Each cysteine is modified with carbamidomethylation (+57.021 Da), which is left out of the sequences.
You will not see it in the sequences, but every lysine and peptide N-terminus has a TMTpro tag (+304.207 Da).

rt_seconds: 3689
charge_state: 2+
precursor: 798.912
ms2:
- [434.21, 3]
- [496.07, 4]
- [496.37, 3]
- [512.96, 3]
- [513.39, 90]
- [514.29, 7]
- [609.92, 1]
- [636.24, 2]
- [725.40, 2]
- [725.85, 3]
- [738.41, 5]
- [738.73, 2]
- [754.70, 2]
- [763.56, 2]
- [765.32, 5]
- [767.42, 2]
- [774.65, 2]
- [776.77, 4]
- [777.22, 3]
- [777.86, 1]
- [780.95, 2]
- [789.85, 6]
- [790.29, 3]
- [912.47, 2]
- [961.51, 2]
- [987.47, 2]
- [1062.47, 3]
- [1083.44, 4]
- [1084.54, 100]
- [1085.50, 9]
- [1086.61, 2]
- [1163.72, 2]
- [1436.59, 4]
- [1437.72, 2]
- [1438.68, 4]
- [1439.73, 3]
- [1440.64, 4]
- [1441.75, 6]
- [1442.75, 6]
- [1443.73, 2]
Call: ETTEFGDPLQR
Reliability: very strong
Calculated monoisotopic mass: 1595.8116 Da | Share of listed intensity explained: 73% | Bond coverage: 5 of 10 | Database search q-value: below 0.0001 | Taxon: Streptomyces formicae
Peak labels: 513.39 [y4], 1062.47 [y9], 434.21 [b1], 765.32 [b4], 912.47 [b5], 1084.54 [b7], 496.37 [y4-NH3], 789.85 [precursor-H2O(2+)], 514.29 [y4 isotope], 1085.50 [b7 isotope]

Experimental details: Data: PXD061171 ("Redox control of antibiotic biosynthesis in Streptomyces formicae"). The sample was sourced from Streptomyces formicae. Experimental condition: material: whole-cell biomass; medium: SFM agar; time: 5 days growth. Peptides were generated by digestion with trypsin. Instrument: Orbitrap Eclipse; fragmentation: CID. Fragment tolerance: 0.5 m/z.